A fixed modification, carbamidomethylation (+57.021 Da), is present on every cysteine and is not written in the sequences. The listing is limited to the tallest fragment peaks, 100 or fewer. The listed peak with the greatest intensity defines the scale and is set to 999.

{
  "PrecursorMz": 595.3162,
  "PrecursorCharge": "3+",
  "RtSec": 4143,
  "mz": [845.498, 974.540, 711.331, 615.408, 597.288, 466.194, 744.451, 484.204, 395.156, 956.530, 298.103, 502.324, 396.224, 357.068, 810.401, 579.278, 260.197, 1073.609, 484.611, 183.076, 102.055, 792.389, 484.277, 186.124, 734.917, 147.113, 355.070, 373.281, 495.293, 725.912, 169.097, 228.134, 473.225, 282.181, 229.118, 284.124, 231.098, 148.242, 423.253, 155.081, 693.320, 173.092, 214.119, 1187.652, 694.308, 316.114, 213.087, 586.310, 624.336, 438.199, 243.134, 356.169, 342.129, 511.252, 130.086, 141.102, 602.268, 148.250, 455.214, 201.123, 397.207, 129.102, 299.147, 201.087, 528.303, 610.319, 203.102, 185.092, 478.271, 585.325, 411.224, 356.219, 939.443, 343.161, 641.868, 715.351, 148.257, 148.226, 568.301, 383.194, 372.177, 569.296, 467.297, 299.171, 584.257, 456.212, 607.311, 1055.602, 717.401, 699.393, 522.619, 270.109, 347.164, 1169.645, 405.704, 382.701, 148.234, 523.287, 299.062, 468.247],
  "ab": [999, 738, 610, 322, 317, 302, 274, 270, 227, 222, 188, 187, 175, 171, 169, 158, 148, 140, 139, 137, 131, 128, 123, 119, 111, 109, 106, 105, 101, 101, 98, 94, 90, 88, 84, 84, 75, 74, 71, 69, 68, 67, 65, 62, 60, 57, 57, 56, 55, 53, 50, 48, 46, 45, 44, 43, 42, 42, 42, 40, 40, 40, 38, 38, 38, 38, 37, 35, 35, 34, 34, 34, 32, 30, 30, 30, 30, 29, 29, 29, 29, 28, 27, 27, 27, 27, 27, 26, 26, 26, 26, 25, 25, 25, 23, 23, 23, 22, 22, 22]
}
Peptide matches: {"EADPALNVETEIEILK": "99%"}
Calculated mass: 1782.9251 Da | Precursor mass error: +0.9 ppm | Explained intensity: 83% | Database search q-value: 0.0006 | Organism: Homo sapiens | Observed mass: 1782.927 Da | Order taken from the database: E1-A2, P4-A5
Annotated peaks: [(845.50, "y7+"), (974.54, "y8+"), (711.33, "b7+"), (615.41, "y5+"), (597.29, "b6+"), (466.19, "b5-H2O+"), (744.45, "y6+"), (484.20, "b5+"), (395.16, "b4-H2O+"), (956.53, "y8-H2O+"), (298.10, "b3-H2O+"), (502.32, "y4+"), (396.22, "int. PALN"), (810.40, "b8+"), (579.28, "b6-H2O+"), (260.20, "y2+"), (1073.61, "y9+"), (183.08, "b2-H2O+"), (102.06, "a1+"), (792.39, "b8-H2O+"), (186.12, "int. NV-CO"), (734.92, "y13++"), (147.11, "y1+"), (373.28, "y3+"), (495.29, "int. PALNV"), (725.91, "y13-H2O++"), (169.10, "int. PA"), (228.13, "int. LN"), (473.23, "int. ETEI"), (282.18, "int. PAL"), (229.12, "int. VE"), (284.12, "int. ADP"), (231.10, "int. ET"), (423.25, "y7++"), (693.32, "b7-H2O+"), (173.09, "a2+"), (214.12, "int. NV"), (1187.65, "y10+"), (694.31, "b7-NH3+"), (316.11, "b3+"), (213.09, "int. DP"), (624.34, "int. PALNVE"), (243.13, "int. EI"), (130.09, "y1-NH3+"), (141.10, "int. PA-CO"), (201.12, "int. VE-CO"), (397.21, "int. DPAL"), (129.10, "y1-H2O+"), (201.09, "b2+"), (528.30, "y9-H2O++"), (203.10, "int. ET-CO"), (185.09, "int. DP-CO"), (585.33, "y10-H2O++"), (356.22, "int. IEI"), (939.44, "b9+"), (343.16, "int. NVE"), (641.87, "y11-H2O++"), (372.18, "int. EIE"), (569.30, "a6+"), (299.17, "int. ALN"), (456.21, "a5+"), (1055.60, "y9-H2O+"), (1169.65, "y10-H2O+")]

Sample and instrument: Peptides were produced with trypsin as the protease. The instrument used was Orbitrap Eclipse.